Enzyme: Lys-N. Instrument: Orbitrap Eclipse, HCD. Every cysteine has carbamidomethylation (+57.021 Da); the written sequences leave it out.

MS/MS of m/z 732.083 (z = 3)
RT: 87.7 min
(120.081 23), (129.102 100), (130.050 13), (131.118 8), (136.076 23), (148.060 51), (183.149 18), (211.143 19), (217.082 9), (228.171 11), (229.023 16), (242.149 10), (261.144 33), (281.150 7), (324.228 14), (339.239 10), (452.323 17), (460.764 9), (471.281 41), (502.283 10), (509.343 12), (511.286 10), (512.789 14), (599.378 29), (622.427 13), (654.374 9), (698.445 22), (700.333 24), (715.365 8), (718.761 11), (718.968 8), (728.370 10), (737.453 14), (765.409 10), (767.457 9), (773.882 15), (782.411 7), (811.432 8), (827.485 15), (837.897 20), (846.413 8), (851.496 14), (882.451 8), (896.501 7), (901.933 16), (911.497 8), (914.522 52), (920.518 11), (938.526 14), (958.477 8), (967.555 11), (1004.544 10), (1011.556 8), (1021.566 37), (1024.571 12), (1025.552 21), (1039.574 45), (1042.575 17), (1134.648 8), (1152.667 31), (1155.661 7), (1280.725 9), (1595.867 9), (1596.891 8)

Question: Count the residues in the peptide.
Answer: 20 amino acid residues.

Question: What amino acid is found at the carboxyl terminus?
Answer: Glutamate [E].

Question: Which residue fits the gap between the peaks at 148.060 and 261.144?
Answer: The two peaks differ by 113.084; this matches leucine or isoleucine (L/I), residue mass 113.084.

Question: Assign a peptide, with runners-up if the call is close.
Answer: KIGPILDNSTLQSEVKPILE (99%)

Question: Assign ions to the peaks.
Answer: 148.060 = y1; 261.144 = y2; 471.281 = y4; 599.378 = y5; 698.445 = y6; 827.485 = y7; 914.522 = y8; 1042.575 = y9; 1155.661 = y10; 509.343 = b5; 622.427 = b6; 737.453 = b7; 851.496 = b8; 938.526 = b9; 1039.574 = b10; 1152.667 = b11; 1280.725 = b12; 1595.867 = b15; 967.555 = b18^2; 130.050 = y1-H2O; 896.501 = y8-H2O; 1024.571 = y9-H2O; 1025.552 = y9-NH3; 512.789 = y9-H2O^2; 920.518 = b9-H2O; 460.764 = b9-H2O^2; 1021.566 = b10-H2O; 511.286 = b10-H2O^2; 1134.648 = b11-H2O; 183.149 = int. PI-CO; 211.143 = int. PI; 217.082 = int. SE; 228.171 = int. VK; 242.149 = int. LQ; 324.228 = int. PIL; 339.239 = int. KPI; 452.323 = int. KPIL

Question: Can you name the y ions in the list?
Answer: y1, y2, y4, y5, y6, y7, y8, y9 and y10.

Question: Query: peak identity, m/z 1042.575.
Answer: m/z 1042.575, ion y9, the last 9 residues (QSEVKPILE), charge 1+.

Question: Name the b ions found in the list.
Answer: b5, b6, b7, b8, b9, b10, b11, b12, b15 and b18.

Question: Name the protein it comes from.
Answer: Serine/threonine-protein phosphatase 2A 65 kDa regulatory subunit A alpha isoform (PPP2R1A, P30153), residues 546 to 565.